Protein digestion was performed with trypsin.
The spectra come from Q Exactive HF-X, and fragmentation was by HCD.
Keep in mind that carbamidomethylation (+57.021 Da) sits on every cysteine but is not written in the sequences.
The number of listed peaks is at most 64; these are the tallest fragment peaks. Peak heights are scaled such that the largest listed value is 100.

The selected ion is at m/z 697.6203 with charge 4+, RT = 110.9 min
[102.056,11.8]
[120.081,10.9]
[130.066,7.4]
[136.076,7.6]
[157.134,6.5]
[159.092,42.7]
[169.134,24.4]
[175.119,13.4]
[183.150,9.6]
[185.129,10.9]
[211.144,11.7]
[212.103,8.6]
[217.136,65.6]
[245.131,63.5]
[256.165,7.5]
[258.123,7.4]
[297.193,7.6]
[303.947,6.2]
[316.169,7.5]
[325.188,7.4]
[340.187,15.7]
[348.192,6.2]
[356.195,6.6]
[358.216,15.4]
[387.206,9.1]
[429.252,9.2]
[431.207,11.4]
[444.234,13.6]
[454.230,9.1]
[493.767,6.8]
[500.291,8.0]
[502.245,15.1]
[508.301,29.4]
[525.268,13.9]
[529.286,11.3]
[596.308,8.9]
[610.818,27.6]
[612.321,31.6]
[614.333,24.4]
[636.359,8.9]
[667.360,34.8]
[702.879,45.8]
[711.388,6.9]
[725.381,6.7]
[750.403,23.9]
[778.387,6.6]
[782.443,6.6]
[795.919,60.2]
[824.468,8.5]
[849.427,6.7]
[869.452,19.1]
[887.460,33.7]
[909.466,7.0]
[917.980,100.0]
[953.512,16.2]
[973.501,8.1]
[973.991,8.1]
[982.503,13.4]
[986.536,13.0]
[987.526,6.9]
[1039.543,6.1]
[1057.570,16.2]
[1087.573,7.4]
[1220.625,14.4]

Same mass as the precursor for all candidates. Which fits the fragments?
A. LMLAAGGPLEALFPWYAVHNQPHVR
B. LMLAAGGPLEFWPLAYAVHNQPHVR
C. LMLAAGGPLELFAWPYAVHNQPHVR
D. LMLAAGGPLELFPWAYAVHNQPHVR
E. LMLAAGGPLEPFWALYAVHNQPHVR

E.

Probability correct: 99%
Matched peaks:
* 102.056 = immonium E
* 120.081 = immonium F
* 136.076 = immonium Y
* 157.134 = internal LA-CO
* 159.092 = immonium W
* 175.119 = y1
* 183.150 = internal PL-CO
* 185.129 = internal LA
* 211.144 = internal PL
* 212.103 = internal GGP
* 217.136 = a2
* 245.131 = b2
* 256.165 = internal LAA
* 258.123 = internal WA
* 316.169 = internal MLA
* 325.188 = internal GGPL
* 340.187 = internal PLE
* 348.192 = internal ALY
* 358.216 = b3
* 387.206 = internal MLAA
* 429.252 = b4
* 431.207 = internal PFW
* 444.234 = y7++
* 493.767 = y8++
* 500.291 = b5
* 502.245 = internal PFWA
* 508.301 = y4
* 529.286 = y9++
* 610.818 = y10++
* 612.321 = y15+++
* 614.333 = b7
* 636.359 = y5
* 667.360 = y11++
* 702.879 = y12++
* 711.388 = b8
* 725.381 = y18+++
* 750.403 = y6
* 778.387 = internal PFWALY
* 795.919 = y13++
* 824.468 = b9
* 869.452 = y14++
* 887.460 = y7
* 909.466 = y15-NH3++
* 917.980 = y15++
* 953.512 = b10
* 973.501 = y16-H2O++
* 973.991 = y16-NH3++
* 982.503 = y16++
* 986.536 = y8
* 1057.570 = y9
* 1087.573 = y18++
* 1220.625 = y10